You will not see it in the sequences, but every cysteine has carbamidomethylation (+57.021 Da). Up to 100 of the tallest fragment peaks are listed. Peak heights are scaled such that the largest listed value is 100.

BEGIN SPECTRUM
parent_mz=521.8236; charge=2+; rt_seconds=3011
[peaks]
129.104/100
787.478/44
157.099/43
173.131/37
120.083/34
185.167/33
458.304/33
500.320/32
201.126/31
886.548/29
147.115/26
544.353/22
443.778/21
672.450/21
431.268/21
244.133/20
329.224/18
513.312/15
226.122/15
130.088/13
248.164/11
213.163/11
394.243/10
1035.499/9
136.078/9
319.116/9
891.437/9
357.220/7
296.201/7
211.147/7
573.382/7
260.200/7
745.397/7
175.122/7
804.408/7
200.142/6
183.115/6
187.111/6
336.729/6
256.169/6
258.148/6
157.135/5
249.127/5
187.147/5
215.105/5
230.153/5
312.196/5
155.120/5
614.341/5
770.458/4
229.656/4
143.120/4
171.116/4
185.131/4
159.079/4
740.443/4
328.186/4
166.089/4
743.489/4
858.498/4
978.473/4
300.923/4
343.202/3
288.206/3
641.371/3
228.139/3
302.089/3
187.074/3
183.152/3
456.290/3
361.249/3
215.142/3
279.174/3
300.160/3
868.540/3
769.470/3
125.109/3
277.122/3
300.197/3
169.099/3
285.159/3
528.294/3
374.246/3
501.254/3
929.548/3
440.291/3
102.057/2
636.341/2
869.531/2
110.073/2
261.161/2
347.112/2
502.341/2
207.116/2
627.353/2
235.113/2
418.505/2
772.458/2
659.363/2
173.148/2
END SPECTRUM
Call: [Carbamyl]-IVDKIGNLK [0.85]
Chemical formula: C46H83N13O14 | Monoisotopic mass: 1041.6182 Da | Error: +13.8 ppm | Explained intensity: 48% | Bond coverage: 8 of 8 | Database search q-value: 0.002 | Source protein: Uncharacterized protein (CKN69_07430, A0A2R7ZQK5) | Location: 74-82 | Taxon: Carnobacterium divergens | Precursor neutral mass: 1041.633 Da | Order taken from the database: none
Peaks accounted for: a1 = 129.104, y7 = 787.478, b1 = 157.099, y8 = 886.548, y1 = 147.115, y5 = 544.353, y8++ = 443.778, y6 = 672.450, y4 = 431.268, DK internal = 244.133, prec-NH3++ = 513.312, y1-NH3 = 130.088, y7++ = 394.243, y3-NH3 = 357.220, y2 = 260.200, NL-CO internal = 200.142, VD-CO internal = 187.111, y6++ = 336.729, b2 = 256.169, VD internal = 215.105, y7-NH3 = 770.458, IG-CO internal = 143.120, IG internal = 171.116, a3 = 343.202, NL internal = 228.139, VDKI internal = 456.290, y8-H2O = 868.540, y7-H2O = 769.470, IGN internal = 285.159, y3 = 374.246

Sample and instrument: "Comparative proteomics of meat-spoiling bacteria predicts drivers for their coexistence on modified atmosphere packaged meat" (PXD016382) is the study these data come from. Digestion protease: trypsin. MS instrument: Q Exactive HF-X | fragmentation: HCD.